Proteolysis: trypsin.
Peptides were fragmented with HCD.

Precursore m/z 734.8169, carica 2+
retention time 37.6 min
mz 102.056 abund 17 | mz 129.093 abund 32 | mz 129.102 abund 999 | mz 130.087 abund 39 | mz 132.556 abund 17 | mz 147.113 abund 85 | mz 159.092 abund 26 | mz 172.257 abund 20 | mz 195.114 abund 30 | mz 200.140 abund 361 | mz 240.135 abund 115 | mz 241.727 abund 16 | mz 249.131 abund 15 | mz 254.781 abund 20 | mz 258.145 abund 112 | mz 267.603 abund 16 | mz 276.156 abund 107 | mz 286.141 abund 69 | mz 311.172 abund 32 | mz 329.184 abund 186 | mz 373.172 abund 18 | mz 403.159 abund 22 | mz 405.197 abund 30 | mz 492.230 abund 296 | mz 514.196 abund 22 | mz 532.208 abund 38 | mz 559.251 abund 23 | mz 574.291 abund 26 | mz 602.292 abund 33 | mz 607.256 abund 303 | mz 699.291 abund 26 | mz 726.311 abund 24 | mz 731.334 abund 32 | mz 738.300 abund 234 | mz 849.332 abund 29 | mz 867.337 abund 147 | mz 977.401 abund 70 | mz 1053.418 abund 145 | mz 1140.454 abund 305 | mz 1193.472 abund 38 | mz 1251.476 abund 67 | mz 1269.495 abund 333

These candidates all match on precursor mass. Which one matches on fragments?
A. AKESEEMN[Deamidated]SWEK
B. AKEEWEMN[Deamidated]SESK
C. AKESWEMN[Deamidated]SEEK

C - AKESWEMN[Deamidated]SEEK. Tally of matched b and y ions: 9 for A, 6 for B and 17 for C.

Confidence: 0.99
What each peak is: 147.113 [y1] | 276.156 [y2] | 405.197 [y3] | 492.230 [y4] | 607.256 [y5] | 738.300 [y6] | 867.337 [y7] | 1053.418 [y8] | 1140.454 [y9] | 1269.495 [y10] | 699.291 [y11(2+)] | 200.140 [b2] | 329.184 [b3] | 602.292 [b5] | 731.334 [b6] | 977.401 [b8] | 1193.472 [b10] | 129.102 [y1-18] | 130.087 [y1-17] | 258.145 [y2-18] | 849.332 [y7-18] | 1251.476 [y10-18] | 311.172 [b3-18] | 726.311 [parent-17(2+)] | 403.159 [ESW internal] | 102.056 [E immonium] | 159.092 [W immonium]